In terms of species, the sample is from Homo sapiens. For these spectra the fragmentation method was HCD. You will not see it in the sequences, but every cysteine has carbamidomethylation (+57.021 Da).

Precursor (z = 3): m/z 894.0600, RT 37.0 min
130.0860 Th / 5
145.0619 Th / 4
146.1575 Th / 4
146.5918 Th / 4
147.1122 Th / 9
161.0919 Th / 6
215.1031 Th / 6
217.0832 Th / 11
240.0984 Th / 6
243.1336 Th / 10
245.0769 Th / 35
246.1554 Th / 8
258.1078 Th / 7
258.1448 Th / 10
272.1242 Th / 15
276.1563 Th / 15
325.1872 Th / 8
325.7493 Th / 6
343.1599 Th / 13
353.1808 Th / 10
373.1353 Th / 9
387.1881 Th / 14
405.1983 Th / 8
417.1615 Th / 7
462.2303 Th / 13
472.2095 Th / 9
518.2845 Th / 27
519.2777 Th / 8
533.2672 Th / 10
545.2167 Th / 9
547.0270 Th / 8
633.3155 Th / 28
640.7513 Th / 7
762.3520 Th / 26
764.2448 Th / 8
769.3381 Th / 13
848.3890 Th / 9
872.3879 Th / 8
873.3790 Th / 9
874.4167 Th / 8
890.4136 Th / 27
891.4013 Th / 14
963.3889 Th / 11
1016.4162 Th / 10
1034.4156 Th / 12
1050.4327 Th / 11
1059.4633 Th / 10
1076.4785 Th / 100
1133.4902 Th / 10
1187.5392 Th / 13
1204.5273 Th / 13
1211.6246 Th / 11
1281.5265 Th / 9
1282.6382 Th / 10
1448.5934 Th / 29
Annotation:
* 130.0860 = y1-NH3
* 147.1122 = y1
* 161.0919 = a2
* 215.1031 = internal DV
* 217.0832 = internal ED-CO
* 240.0984 = internal EQ-H2O
* 243.1336 = internal LE
* 245.0769 = internal ED
* 258.1078 = internal EQ
* 258.1448 = y2-H2O
* 272.1242 = b3-H2O
* 276.1563 = y2
* 343.1599 = b4-H2O
* 373.1353 = internal DEQ
* 387.1881 = y3-H2O
* 405.1983 = y3
* 417.1615 = internal TAED
* 472.2095 = b5-H2O
* 518.2845 = y4
* 633.3155 = y5
* 762.3520 = y6
* 872.3879 = y7-H2O
* 873.3790 = y7-NH3
* 890.4136 = y7
* 1016.4162 = b11-H2O
* 1034.4156 = b11
* 1059.4633 = y9-NH3
* 1076.4785 = y9
* 1133.4902 = b12
* 1204.5273 = y10
* 1448.5934 = y12
What it could be:
  STTAEDSLGGDVVDEQGQ(+0.98)QEDLEEK 0.70
  STTAEDSLGGDVVDEQGQQ(+0.98)EDLEEK 0.30
Protein's organism: Homo sapiens